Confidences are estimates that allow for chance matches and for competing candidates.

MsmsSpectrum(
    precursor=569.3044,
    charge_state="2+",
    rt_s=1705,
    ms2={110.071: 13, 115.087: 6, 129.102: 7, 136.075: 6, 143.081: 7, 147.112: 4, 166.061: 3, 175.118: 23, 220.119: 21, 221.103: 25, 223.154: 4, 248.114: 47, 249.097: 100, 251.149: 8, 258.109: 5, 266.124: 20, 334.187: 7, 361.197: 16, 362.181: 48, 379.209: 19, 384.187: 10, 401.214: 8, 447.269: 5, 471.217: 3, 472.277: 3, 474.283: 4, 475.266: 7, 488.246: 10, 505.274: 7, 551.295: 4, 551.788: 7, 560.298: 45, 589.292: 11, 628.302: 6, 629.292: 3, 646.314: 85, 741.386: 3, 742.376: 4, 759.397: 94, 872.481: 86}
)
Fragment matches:
y1+ +R: 175.118
y3+ +PE: 401.214
y4+ +S: 488.246
y5+ +T: 589.292
y6+ +G: 646.314
y7+ +L: 759.397
y8+ +L: 872.481
y9++ +H: 505.274
b2+ +QH: 266.124
b3+ +L: 379.209
y3-NH3+: 384.187
y4-NH3+: 471.217
y6-H2O+: 628.302
y6-NH3+: 629.292
y7-H2O+: 741.386
y7-NH3+: 742.376
b2-H2O+: 248.114
b2-NH3+: 249.097
b3-H2O+: 361.197
b3-NH3+: 362.181
b4-H2O+: 474.283
b4-NH3+: 475.266
parent-H2O++: 560.298
internal HL-CO: 223.154
internal HL: 251.149
immonium H: 110.071
Match: QHLLGTSPER - 0.99
PTMs: none
Formula: C48H80N16O16
Calculated monoisotopic mass: 1136.5938 Da
Bonds covered: 8 of 9
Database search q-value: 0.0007
Protein: Protein THEM6 (THEM6, Q8WUY1)
Species: Homo sapiens
Order not shown by the fragments: P8-E9

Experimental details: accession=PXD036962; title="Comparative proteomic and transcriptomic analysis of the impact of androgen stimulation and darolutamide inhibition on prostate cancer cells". The analysed material came from Homo sapiens. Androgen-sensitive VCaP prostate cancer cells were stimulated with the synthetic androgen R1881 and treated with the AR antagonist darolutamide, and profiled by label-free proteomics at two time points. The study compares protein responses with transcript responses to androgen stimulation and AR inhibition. The digestion used trypsin. The spectra come from Q Exactive Plus, and fragmentation was by HCD.